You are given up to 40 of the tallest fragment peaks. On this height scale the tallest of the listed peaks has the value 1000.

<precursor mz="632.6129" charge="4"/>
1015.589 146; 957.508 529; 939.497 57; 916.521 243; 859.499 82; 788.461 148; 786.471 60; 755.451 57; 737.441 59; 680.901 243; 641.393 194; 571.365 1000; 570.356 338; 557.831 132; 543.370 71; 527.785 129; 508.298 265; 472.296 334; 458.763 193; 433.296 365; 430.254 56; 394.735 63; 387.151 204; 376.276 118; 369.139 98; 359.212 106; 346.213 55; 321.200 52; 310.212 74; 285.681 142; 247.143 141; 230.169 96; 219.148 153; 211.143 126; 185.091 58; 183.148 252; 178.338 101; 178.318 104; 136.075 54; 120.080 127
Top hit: [TMT6plex]-ELVPSSDPIVFVVGAFAHGK[TMT6plex]
Reliability: very high
PTMs: a TMT 6/10/11-plex tag on the N-terminus and a TMT 6/10/11-plex tag on K20
Explained intensity: 92%
Bonds covered: 16 of 19
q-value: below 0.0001
Organism: Homo sapiens
Precursor neutral mass: 2526.422 Da
Identified fragments:
m/z 376.276: y1
m/z 433.296: y2
m/z 570.356: y3
m/z 285.681: y3^2
m/z 641.393: y4
m/z 321.200: y4^2
m/z 788.461: y5
m/z 394.735: y5^2
m/z 859.499: y6
m/z 430.254: y6^2
m/z 916.521: y7
m/z 458.763: y7^2
m/z 1015.589: y8
m/z 508.298: y8^2
m/z 557.831: y9^2
m/z 680.901: y11^2
m/z 737.441: y12^2
m/z 359.212: b1
m/z 472.296: b2
m/z 571.365: b3
m/z 755.451: b5
m/z 957.508: b7
m/z 939.497: b7-H2O
m/z 543.370: a3
m/z 183.148: internal-PI-CO
m/z 185.091: internal-PS
m/z 211.143: internal-PI
m/z 219.148: internal-VF-CO
m/z 247.143: internal-VF
m/z 310.212: internal-LVP
m/z 346.213: internal-VFV
m/z 387.151: internal-PSSD
m/z 120.080: Imm-F
m/z 230.169: cleaved tag

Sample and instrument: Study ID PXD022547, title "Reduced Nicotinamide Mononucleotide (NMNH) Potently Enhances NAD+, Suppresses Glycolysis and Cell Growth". organism=Homo sapiens. Sample details: material: cultured cells. The proteins underwent trypsin digestion. MS instrument: Orbitrap Fusion Lumos | fragmentation: HCD.